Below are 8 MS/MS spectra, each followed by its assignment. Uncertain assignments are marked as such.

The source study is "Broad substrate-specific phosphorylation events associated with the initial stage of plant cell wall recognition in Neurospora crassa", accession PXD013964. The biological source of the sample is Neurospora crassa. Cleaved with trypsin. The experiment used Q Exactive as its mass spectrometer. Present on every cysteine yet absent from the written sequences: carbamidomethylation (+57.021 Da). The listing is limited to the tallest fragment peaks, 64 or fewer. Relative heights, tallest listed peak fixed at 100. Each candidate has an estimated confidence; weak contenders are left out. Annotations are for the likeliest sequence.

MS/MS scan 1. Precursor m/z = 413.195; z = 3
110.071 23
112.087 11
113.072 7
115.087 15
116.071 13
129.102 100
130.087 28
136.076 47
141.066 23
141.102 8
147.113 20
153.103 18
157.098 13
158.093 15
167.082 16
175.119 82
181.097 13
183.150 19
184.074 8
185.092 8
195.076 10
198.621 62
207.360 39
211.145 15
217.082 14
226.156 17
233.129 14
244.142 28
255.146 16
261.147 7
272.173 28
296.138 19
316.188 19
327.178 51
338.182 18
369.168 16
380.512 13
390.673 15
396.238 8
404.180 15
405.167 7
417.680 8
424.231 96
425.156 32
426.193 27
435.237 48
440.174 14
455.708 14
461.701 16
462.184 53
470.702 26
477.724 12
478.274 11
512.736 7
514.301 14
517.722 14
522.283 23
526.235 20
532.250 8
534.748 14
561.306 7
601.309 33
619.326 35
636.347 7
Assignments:
ion	m/z
y1 +R	175.119
y2 +Y	338.182
y3 +P	435.237
y5 +PS	619.326
b2 +SR	244.142
b3 +T[Phospho]	425.156
y1-NH3	158.093
y5-H2O	601.309
b3-H3PO4	327.178
b4-H3PO4	424.231
b5-H3PO4^2	261.147
imm(R-NH3)	112.087
imm(Y)	136.076
Peptide call: SRT[Phospho]PPPSPYR
P(correct): 0.95
Theoretical neutral mass: 1236.5652 Da; Organism: Neurospora crassa; Observed mass: 1236.563 Da

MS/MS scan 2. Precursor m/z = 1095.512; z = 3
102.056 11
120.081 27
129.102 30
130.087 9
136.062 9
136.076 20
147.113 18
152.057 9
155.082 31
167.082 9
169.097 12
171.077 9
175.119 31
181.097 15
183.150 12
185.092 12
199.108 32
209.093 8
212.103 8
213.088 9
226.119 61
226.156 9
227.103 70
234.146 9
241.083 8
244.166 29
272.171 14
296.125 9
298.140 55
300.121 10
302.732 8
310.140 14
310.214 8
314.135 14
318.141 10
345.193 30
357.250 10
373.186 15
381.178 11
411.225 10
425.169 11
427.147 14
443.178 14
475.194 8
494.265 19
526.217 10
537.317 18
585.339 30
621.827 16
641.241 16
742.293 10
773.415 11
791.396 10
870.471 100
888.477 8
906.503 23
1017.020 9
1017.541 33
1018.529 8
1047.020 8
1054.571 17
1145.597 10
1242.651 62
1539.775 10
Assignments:
ion	m/z
y1 +R	175.119
y5	585.339
y7 +ST	773.415
y8 +P	870.471
y9 +F	1017.541
y11 +GA	1145.597
y12 +P	1242.651
y12^2	621.827
y15 +PEA	1539.775
y20-H3PO4^2	1017.020
b2-H2O	171.077
b3-H2O	300.121
b5-H2O	526.217
b7-H2O	742.293
internal-APG	226.119
internal-SEP-H2O	296.125
internal-PEA	298.140
internal-SEP	314.135
internal-PGAF	373.186
internal-LPEA	411.225
internal-SEPE	443.178
imm(E)	102.056
imm(F)	120.081
Peptide call: TSEPESEPSPLPEAIT[Phospho]PEAPGAFPSTPAIER
P(correct): 0.70
Competing matches: TSEPESEPS[Phospho]PLPEAITPEAPGAFPSTPAIER 0.10; TS[Phospho]EPESEPSPLPEAITPEAPGAFPSTPAIER 0.05
Organism: Neurospora crassa; Observed mass: 3283.514 Da

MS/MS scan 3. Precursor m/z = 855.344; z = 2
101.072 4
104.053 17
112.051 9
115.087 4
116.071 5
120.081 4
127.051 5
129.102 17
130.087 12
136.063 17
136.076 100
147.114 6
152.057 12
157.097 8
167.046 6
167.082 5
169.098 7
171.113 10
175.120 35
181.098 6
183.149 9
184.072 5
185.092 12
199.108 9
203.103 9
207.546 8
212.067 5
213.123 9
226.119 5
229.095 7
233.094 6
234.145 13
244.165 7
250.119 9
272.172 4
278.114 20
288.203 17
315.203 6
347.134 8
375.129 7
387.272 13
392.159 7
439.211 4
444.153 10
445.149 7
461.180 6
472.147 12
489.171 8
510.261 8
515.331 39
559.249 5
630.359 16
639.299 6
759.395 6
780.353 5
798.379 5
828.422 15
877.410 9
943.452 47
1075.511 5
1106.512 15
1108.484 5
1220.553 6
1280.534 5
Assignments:
ion	m/z
y1 +R	175.120
y2 +L	288.203
y3 +V	387.272
y5 +GA	515.331
y6 +D	630.359
y7 +E	759.395
b3 +GGY	278.114
b4 +N	392.159
y8-H3PO4	828.422
y9-H3PO4	943.452
y10-H3PO4	1106.512
y11-H3PO4	1220.553
b4-NH3	375.129
b5-NH3	489.171
a3	250.119
internal-AV	171.113
internal-NN	229.095
imm(Y)	136.076
Peptide call: GGYNNYDS[Phospho]EDGAVLR
P(correct): 0.99
Theoretical neutral mass: 1708.6730 Da; Organism: Neurospora crassa; Observed mass: 1708.673 Da

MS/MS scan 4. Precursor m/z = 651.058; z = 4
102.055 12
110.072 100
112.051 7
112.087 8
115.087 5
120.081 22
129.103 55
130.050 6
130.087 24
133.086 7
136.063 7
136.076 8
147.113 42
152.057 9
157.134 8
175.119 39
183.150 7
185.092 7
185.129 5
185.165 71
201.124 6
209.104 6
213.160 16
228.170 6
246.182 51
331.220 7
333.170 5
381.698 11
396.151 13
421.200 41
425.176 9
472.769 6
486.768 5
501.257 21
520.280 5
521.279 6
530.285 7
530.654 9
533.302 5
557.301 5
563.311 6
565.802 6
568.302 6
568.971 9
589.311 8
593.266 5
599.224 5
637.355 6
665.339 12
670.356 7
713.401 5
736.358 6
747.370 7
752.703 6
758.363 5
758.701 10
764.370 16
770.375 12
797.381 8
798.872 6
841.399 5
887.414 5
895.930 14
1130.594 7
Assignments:
ion	m/z
y1 +R	175.119
y2 +R	331.220
y4 +EE	589.311
y6 +HD	841.399
y6^2	421.200
y10^2	593.266
y14^2	798.872
y16^2 +PP	895.930
b2 +LV	213.160
y16-NH3^2	887.414
a2	185.165
internal-TADH	425.176
imm(E)	102.055
imm(H)	110.072
imm(R-NH3)	112.087
imm(F)	120.081
Peptide call: LVGFARS[Phospho]PPPSLNGTADHDEERR
P(correct): 0.90
Theoretical neutral mass: 2600.2133 Da; Organism: Neurospora crassa; Observed mass: 2600.203 Da

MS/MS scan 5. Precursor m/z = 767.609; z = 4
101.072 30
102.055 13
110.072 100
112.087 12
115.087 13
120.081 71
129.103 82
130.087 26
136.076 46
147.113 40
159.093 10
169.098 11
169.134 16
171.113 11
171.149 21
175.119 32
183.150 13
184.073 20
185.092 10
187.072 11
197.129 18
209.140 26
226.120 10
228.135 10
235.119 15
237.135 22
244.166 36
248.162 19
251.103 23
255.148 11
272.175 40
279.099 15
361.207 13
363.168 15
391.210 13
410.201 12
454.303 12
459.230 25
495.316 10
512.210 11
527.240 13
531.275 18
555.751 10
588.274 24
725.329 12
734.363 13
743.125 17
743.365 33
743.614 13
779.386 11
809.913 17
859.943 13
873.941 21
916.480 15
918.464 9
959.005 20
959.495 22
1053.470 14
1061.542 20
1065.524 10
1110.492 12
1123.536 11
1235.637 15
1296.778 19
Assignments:
ion	m/z
y1 +R	175.119
b3 +AYR	391.210
b6 +PYQ	779.386
b13^2	809.913
b14^2 +Q	873.941
y4-H3PO4	459.230
y5-H3PO4	588.274
y6-H3PO4	725.329
y6-H3PO4^2	363.168
y10-H3PO4	1053.470
y10-H3PO4^2	527.240
y11-H3PO4	1110.492
y11-H3PO4^2	555.751
parent-H3PO4^4	743.125
imm(Q)	101.072
imm(E)	102.055
imm(H)	110.072
imm(R-NH3)	112.087
imm(Y)	136.076
Peptide call: AYRPYQPYRPPTQQLGPSGSHETNS[Phospho]R
P(correct): 0.60
Competing matches: AYRPYQPYRPPTQQLGPSGSHET[Phospho]NSR 0.30
Organism: Neurospora crassa; Observed mass: 3066.407 Da

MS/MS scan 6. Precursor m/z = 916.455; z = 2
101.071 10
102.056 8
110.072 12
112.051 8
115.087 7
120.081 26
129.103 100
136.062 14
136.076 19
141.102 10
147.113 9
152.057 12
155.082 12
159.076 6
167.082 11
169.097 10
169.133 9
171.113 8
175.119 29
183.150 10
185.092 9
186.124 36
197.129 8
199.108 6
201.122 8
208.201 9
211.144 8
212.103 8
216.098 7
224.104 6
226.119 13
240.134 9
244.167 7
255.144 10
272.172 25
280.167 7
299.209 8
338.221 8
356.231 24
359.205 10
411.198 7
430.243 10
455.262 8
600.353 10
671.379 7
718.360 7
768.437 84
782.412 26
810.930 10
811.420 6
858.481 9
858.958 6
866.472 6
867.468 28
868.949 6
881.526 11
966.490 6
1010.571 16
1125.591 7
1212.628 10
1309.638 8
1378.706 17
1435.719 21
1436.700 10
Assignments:
ion	m/z
y1 +R	175.119
y2 +P	272.172
y3 +S	359.205
y4 +A	430.243
y6 +GL	600.353
y7 +A	671.379
y8 +P	768.437
y9 +L	881.526
y10 +E	1010.571
y11 +D	1125.591
y12 +S	1212.628
b2 +LG	171.113
b3 +K	299.209
b4 +G	356.231
y2-NH3	255.144
y14-H3PO4	1378.706
y15-H3PO4	1435.719
y15-H3PO4^2	718.360
y16-H3PO4^2	782.412
y17-H3PO4^2	810.930
b4-H2O	338.221
b10-H3PO4	966.490
parent-H3PO4^2	867.468
internal-PA-CO	141.102
internal-GP	155.082
internal-AS	159.076
internal-SP-H2O	167.082
internal-PA	169.097
internal-LP-CO	183.150
internal-SP	185.092
internal-GK	186.124
internal-LP	211.144
internal-PAG	226.119
imm(E)	102.056
Peptide call: LGKGPS[Phospho]SDELPAGLASPR
P(correct): 0.90
Competing matches: LGKGPSS[Phospho]DELPAGLASPR 0.10
Theoretical neutral mass: 1830.8877 Da; Organism: Neurospora crassa; Observed mass: 1830.895 Da

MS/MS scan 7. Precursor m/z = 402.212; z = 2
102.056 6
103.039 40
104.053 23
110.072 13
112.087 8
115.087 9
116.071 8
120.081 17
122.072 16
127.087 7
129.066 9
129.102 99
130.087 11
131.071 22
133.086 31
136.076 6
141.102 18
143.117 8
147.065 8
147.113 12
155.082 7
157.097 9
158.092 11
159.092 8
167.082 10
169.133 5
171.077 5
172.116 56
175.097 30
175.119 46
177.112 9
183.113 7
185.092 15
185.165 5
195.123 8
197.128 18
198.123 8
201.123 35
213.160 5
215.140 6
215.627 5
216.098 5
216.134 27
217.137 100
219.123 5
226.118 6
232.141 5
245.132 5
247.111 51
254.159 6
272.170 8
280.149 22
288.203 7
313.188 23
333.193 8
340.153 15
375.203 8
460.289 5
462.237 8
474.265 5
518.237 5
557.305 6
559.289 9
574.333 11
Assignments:
ion	m/z
y1 +R	175.119
y2 +G	232.141
b2 +TV	201.123
y1-NH3	158.092
b2-H2O	183.113
imm(H)	110.072
imm(R-NH3)	112.087
imm(Y)	136.076
Peptide call: TVHYAGR
P(correct): 0.80
Observed mass: 802.409 Da

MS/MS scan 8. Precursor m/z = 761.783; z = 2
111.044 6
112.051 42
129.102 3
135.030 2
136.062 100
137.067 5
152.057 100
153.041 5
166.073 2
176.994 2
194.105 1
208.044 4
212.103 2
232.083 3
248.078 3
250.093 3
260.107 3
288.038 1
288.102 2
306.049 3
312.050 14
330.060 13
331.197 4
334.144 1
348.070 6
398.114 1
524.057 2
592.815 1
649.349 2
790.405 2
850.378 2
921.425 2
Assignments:
ion	m/z
y3 +PSK	331.197
y8	850.378
y9 +A	921.425
y1-H2O	129.102
b3-H3PO4	288.102
Peptide call: S[Phospho]SMSEASEESSPSK
P(correct): 0.35
Competing matches: SSMS[Phospho]EASEESSPSK 0.35; SS[Phospho]MSEASEESSPSK 0.20
Organism: Neurospora crassa; Observed mass: 1521.551 Da